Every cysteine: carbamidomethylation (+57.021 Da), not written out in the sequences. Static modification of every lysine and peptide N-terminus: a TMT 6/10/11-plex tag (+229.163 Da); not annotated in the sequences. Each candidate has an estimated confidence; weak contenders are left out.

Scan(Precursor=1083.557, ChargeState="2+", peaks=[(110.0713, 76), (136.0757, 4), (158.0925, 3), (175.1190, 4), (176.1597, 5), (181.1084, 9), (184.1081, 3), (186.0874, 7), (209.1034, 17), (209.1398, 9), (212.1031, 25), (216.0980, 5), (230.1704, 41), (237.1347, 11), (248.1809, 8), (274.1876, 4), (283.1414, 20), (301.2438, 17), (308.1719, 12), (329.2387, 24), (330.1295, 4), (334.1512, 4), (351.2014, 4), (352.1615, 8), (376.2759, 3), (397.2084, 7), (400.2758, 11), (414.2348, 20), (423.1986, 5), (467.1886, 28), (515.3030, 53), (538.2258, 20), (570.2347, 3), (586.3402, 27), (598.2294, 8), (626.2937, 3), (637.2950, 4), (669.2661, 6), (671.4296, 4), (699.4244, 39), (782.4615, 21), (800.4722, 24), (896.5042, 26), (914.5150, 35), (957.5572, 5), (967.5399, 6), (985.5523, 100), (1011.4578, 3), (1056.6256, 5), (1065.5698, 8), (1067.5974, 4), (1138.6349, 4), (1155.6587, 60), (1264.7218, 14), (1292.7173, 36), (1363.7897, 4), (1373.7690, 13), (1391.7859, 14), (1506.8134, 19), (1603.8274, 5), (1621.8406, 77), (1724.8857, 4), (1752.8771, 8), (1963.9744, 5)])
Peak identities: y4 at 414.23, y9 at 1011.46, b1 at 329.24, b2 at 400.28, b3 at 515.30, b4 at 586.34, b5 at 699.42, b6 at 800.47, b7 at 914.52, b8 at 985.55, b10 at 1155.66, b11 at 1292.72, b12 at 1391.79, b13 at 1506.81, b14 at 1621.84, b15 at 1752.88, b17 at 1963.97, y4-NH3 at 397.21, b6-H2O at 782.46, b7-H2O at 896.50, b8-H2O at 967.54, b9-NH3 at 1067.60, b10-NH3 at 1138.63, b12-H2O at 1373.77, b14-H2O at 1603.83, a1 at 301.24, a5 at 671.43, a8 at 957.56, a11 at 1264.72, a12 at 1363.79, a15 at 1724.89, NA-CO internal at 158.09, AH-CO internal at 181.11, PN-CO internal at 184.11, NA internal at 186.09, AH internal at 209.10, HV-CO internal at 209.14, PN internal at 212.10, TN internal at 216.10, HV internal at 237.13, PNA internal at 283.14, VAH internal at 308.17, VDD internal at 330.13, HVD internal at 352.16, AHVD internal at 423.20, HVDD internal at 467.19, immonium H at 110.07, cleaved tag at 230.17
Suggested sequence: VADALTNAVAHVDDMPNAL - 0.99
Modified residues: only the fixed ones
Chemical formula: C90[13C]4H153N24[15N]O31S
Theoretical neutral mass: 2165.0990 Da
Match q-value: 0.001
Protein: Hemoglobin subunit alpha (HBA1, P69905)
Location: 63-81
Measured neutral mass: 2165.099 Da
Termini: one end was not made by the enzyme

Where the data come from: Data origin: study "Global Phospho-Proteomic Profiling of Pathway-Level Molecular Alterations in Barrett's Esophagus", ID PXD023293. Sampled organism(s): Homo sapiens. Enzyme used for proteolysis: trypsin. MS/MS acquired on Q Exactive HF-X. Peaks come from MaxQuant's processed lists, in which most multiply charged fragments are given as 1+.